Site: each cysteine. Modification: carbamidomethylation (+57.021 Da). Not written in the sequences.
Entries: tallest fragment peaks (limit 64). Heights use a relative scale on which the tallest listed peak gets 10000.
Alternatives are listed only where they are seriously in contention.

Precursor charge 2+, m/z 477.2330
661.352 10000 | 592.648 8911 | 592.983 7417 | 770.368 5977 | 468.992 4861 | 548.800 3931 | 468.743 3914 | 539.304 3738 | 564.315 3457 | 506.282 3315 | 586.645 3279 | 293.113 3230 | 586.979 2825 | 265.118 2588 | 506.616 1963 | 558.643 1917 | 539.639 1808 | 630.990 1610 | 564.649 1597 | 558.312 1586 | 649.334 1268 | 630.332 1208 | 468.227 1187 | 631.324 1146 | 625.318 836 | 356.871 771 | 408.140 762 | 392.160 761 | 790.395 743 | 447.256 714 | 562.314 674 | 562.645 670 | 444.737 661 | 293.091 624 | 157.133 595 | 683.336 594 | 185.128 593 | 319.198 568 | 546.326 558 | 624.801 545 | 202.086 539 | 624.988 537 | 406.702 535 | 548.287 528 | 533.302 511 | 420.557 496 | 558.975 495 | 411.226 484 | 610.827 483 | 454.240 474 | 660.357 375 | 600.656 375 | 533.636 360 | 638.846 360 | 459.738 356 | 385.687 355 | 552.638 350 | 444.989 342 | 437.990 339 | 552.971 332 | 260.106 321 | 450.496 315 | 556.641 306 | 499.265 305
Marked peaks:
y3: 319.198
y4: 447.256
y5: 546.326
y6: 661.352
y7: 790.395
b2: 293.113
b3: 408.140
a2: 265.118
precursor-18^2+: 468.227
Assignment: YEDVQTAK - 99%
Modified residues: none; Calculated mass: 952.4502 Da; Intensity explained: 20%; Bonds covered: 5 of 7; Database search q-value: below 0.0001; Order taken from the database: T6-K8

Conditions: Derived from Staphylococcus aureus. Sample details: strain: USA300 JE2; material: cells; medium: tryptic soy agar with 100 mM MgCl2; time: 24 h growth; extract: streptavidin enrichment of probe-labelled proteins. Proteolysis was carried out with trypsin. Run on LTQ Orbitrap, fragmented with CID.